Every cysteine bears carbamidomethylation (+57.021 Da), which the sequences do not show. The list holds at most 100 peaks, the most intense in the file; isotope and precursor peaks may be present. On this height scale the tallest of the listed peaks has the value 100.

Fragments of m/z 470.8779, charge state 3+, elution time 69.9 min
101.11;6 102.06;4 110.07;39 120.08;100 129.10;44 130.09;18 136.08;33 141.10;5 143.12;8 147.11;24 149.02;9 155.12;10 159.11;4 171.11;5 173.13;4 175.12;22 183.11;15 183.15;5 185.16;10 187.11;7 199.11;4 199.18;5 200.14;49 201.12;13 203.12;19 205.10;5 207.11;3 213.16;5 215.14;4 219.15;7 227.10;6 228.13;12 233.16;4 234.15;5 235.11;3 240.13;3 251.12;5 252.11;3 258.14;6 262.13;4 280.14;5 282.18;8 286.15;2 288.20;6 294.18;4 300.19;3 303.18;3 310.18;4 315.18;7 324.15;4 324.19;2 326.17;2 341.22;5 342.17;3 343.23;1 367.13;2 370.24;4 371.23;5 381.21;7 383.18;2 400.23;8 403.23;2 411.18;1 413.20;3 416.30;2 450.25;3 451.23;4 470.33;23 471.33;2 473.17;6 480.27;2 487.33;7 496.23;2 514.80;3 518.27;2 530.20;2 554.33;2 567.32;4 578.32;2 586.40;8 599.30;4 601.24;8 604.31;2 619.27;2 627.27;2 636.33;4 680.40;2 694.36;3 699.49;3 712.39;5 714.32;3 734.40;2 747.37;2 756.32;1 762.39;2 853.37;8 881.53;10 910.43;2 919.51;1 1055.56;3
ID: FMAAHPEMDFSK
How sure: 0.99
Modifications: none | Calculated mass: 1409.6108 Da | Error: +0.8 ppm | Bond coverage: 7 of 11 | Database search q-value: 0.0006 | From protein: Nuclear migration protein nudC (G4LYV3) | Neutral mass: 1409.612 Da | Residues the ladder does not order: F1-H5
Peak labels: 120.08 (Imm-F) | 129.10 (y1-H2O) | 110.07 (Imm-H) | 147.11 (y1) | 130.09 (y1-NH3) | 853.37 (y7) | 381.21 (y3) | 101.11 (Imm-K) | 473.17 (int(PEMD)) | 234.15 (y2) | 280.14 (int(AAH)) | 251.12 (a2) | 102.06 (Imm-E) | 627.27 (y5) | 496.23 (y4) | 411.18 (int(MAAH)) | 756.32 (y6)

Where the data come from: Source species: Schistosoma mansoni. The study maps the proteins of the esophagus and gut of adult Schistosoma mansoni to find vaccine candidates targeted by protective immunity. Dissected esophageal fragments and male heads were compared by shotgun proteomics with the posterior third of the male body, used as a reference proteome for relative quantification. The sample: material: male head; time: adult, 45 days after mouse infection; sex: male. Proteins were digested with trypsin.